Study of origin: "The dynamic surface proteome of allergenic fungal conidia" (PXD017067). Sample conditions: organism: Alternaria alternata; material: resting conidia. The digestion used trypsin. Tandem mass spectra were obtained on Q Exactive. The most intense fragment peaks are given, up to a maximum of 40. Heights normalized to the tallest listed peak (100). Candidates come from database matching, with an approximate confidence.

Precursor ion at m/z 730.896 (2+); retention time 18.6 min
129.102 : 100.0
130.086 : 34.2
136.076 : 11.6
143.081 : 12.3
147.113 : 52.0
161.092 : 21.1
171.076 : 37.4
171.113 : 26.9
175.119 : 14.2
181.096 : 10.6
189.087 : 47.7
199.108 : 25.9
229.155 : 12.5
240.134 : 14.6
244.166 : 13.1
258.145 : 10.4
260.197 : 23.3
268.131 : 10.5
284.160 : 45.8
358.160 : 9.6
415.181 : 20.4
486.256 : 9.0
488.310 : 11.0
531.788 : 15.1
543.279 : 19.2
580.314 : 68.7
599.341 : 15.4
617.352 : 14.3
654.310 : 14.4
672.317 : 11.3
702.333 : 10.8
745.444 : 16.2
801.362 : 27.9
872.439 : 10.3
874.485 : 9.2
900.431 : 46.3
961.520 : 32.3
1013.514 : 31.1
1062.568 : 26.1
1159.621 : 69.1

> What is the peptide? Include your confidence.
STLPTSEKEEVIK (prob. 99%)

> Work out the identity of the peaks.
147.113,y1 +K
260.197,y2 +I
488.310,y4 +EV
617.352,y5 +E
745.444,y6 +K
874.485,y7 +E
961.520,y8 +S
1062.568,y9 +T
531.788,y9^2+
1159.621,y10 +P
580.314,y10^2+
189.087,b2 +ST
129.102,y1-18
130.086,y1-17
599.341,y5-18
171.076,b2-18
284.160,b3-18
161.092,a2
171.113,internal PT-28
181.096,internal PT-18
199.108,internal PT
240.134,internal EK-18
258.145,internal EK
358.160,internal EEV
415.181,internal PTSE
486.256,internal KEEV
543.279,internal PTSEK
672.317,internal PTSEKE

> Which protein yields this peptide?
Uncharacterized protein (CC77DRAFT_360136, A0A177DB50, Alternaria alternata), residues 2269 to 2281; it is shared, with other genes numbering 1.

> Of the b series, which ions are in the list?
b2.

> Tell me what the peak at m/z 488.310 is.
m/z 488.310 is identified as y4, representing the last 4 residues (EVIK), charge 1+.